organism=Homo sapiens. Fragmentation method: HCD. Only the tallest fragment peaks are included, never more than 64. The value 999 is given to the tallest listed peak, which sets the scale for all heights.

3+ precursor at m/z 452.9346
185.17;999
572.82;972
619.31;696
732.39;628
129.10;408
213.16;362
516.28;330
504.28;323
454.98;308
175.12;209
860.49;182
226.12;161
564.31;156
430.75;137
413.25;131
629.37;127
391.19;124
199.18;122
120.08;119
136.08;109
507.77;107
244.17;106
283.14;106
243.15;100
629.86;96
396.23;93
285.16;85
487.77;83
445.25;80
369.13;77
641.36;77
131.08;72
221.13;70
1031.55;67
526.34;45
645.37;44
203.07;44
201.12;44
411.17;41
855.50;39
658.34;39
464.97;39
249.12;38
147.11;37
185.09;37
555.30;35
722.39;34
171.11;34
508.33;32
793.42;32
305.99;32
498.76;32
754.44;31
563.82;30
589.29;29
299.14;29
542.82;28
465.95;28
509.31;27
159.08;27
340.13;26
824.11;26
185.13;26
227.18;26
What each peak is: 175.12 is y1 | 391.19 is y3 | 504.28 is y4 | 619.31 is y5 | 732.39 is y6 | 860.49 is y7 | 430.75 is y7^2 | 487.77 is y8^2 | 1031.55 is y9 | 516.28 is y9^2 | 572.82 is y10^2 | 629.37 is y11^2 | 213.16 is b2 | 507.77 is y9-NH3^2 | 563.82 is y10-H2O^2 | 564.31 is y10-NH3^2 | 185.17 is a2 | 171.11 is int. LG | 199.18 is int. IL-CO | 201.12 is int. IS | 227.18 is int. IL | 243.15 is int. NK | 285.16 is int. LGN | 413.25 is int. LGNK
Rank 1: VILGNKIDISER
Estimated confidence: 0.99
Formula: C59H105N17O19
Theoretical neutral mass: 1355.7773 Da
Explained intensity: 69%
Cleavages seen: 10 of 11
Protein match: Ras-related protein Rab-9A (RAB9A, P51151)
Residues: 120-131
Precursor neutral mass: 1355.782 Da